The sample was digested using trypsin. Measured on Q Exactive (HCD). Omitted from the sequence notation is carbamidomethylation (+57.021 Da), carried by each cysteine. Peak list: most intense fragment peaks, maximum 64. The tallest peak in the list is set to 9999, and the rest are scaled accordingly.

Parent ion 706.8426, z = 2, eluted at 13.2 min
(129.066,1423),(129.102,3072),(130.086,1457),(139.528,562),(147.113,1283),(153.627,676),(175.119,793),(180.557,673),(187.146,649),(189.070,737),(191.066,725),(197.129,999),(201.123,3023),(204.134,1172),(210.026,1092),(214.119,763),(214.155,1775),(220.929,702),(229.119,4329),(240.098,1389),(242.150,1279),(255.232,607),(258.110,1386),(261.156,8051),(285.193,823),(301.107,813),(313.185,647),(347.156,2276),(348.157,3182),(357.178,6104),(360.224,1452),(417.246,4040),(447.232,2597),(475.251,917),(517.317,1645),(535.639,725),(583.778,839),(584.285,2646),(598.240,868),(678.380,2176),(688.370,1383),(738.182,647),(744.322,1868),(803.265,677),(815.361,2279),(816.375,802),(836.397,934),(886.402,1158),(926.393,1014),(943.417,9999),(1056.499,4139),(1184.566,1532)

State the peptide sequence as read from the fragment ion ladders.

With m/z 706.8426 and charge 2+, the precursor has a neutral mass of 1411.671 Da.

y fragments, read from the C-terminus, starting with one water and one proton (19.018):
y1 175.119: +156.101 = R
y? 447.232: +272.113 = unidentified residues
y? 584.285: +137.053 = H
y? 744.322: +160.037 = C(+57.02)
y? 815.361: +71.039 = A
y? 886.402: +71.041 = A
y? 943.417: +57.015 = G
y? 1056.499: +113.082 = L/I
y? 1184.566: +128.067 = Q
Step from the last y ion to MH+: 228.11 = possibly D + L/I, or E + V, or M + P (order not shown)

b series, reading in from the N-terminus, initial value a proton (1.007):
b2 229.119: +228.112 = possibly D + L/I, or E + V, or M + P (order not shown)
b3 357.178: +128.059 = Q

These steps get as far as (228.112 Da)QLGAACH(272.113 Da)R, leaving the gaps open. L is written for L/I.

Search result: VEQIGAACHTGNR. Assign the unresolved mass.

VE accounts for the 228.112 gap (calc. 228.111).
TGN accounts for the 272.113 gap (calc. 272.112).
Total: 1411.663 Da calculated, 1411.671 Da from the precursor.

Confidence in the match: 90%
Identified fragments:
mz,ion
943.417,y9
357.178,b3
229.119,b2
1056.499,y10
201.123,a2
584.285,y5
447.232,y4
815.361,y7
744.322,y6
214.155,internal QI-CO
1184.566,y11
129.066,internal GA
240.098,internal EQ-H2O
258.110,internal EQ
242.150,internal QI
886.402,y8
926.393,y9-NH3
583.778,y11-H2O^2
175.119,y1
313.185,internal IGAA